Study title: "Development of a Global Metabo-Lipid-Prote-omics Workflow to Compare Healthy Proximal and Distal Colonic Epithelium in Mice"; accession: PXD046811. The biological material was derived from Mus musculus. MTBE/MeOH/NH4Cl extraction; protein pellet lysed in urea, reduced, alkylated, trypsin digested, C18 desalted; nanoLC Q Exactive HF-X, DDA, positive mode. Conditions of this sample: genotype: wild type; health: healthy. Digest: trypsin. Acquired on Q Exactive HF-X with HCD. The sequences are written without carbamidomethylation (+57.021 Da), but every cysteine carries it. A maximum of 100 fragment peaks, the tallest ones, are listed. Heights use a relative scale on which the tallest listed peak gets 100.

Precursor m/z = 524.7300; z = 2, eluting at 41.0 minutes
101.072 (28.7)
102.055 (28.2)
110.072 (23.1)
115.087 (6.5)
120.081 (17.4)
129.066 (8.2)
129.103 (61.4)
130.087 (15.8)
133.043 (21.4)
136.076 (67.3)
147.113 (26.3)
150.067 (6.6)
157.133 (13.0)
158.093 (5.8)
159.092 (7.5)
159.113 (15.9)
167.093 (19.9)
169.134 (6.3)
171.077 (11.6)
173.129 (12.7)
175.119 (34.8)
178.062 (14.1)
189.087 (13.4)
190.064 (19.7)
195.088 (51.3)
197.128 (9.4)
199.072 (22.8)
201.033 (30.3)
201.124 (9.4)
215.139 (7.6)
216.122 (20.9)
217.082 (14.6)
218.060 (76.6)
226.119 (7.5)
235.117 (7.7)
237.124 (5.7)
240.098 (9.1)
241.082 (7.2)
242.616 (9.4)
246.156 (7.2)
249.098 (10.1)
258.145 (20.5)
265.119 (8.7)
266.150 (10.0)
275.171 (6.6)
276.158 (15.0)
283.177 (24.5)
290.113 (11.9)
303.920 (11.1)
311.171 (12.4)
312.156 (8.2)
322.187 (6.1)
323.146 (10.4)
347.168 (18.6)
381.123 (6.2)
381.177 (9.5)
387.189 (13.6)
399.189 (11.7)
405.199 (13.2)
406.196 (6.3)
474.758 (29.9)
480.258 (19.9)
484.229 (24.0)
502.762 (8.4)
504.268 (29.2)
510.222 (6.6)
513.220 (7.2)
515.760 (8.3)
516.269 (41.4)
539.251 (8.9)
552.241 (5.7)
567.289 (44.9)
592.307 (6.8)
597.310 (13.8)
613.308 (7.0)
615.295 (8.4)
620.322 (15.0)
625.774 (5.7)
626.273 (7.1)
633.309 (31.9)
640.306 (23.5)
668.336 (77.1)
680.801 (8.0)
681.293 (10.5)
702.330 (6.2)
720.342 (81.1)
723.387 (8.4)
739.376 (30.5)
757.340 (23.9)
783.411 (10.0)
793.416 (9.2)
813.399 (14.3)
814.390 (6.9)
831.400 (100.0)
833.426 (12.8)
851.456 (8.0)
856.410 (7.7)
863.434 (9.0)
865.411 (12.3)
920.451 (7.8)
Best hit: GCYTSGTFR
How sure: high
PTMs: only the fixed ones; Monoisotopic mass: 1047.4444 Da; Mass error: +1.0 ppm; Matched intensity: 27%; Bond coverage: 6 of 8; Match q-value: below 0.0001; Stretches of unproven order: G1-C2, G6-T7
Fragment assignments: [(175.119, "y1"), (322.187, "y2"), (480.258, "y4"), (567.289, "y5"), (668.336, "y6"), (831.400, "y7"), (218.060, "b2"), (381.123, "b3"), (158.093, "y1-NH3"), (190.064, "a2"), (120.081, "imm(F)"), (133.043, "imm(C(cam))"), (136.076, "imm(Y)")]
Apparently also in the isolation window: ESLSEVEEK, 2+, precursor 525.25. Ions: y1 147.113, b2 217.082, y2 276.158, y3 405.199, y4 504.268, y5 633.309, y6 720.342, y7 833.426